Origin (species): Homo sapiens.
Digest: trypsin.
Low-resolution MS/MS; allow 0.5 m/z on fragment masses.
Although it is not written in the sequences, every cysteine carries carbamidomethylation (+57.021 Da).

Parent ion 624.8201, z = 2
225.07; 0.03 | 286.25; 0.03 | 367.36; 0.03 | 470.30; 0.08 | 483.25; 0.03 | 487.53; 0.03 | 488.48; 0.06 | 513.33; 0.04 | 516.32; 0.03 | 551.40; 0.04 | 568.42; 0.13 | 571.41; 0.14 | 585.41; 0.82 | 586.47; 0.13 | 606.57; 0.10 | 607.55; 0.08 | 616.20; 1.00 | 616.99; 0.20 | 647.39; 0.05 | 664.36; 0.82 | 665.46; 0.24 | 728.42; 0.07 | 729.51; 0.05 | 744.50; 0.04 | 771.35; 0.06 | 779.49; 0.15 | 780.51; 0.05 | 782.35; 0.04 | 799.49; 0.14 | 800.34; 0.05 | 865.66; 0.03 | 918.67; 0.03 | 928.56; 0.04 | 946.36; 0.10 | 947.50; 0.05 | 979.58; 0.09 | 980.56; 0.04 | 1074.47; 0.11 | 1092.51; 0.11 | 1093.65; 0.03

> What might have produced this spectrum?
{"RLAEDE[Methyl]AFQR": "good"}

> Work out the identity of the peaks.
286.25	y2-NH3
470.30	b4
568.42	b5-NH3
585.41	b5
586.47	b5 iso1
616.20	parent-H2O^2
647.39	y5-NH3
664.36	y5
665.46	y5 iso1
728.42	b6
771.35	a7
779.49	y6
780.51	y6 iso1
782.35	b7-NH3
799.49	b7
800.34	b7 iso1
928.56	b8-H2O
946.36	b8
947.50	b8 iso1
979.58	y8
980.56	y8 iso1
1074.47	b9
1092.51	y9
1093.65	y9 iso1

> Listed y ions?
y5, y6, y8 and y9.

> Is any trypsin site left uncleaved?
Cleavage was missed after R1, for a total of 1.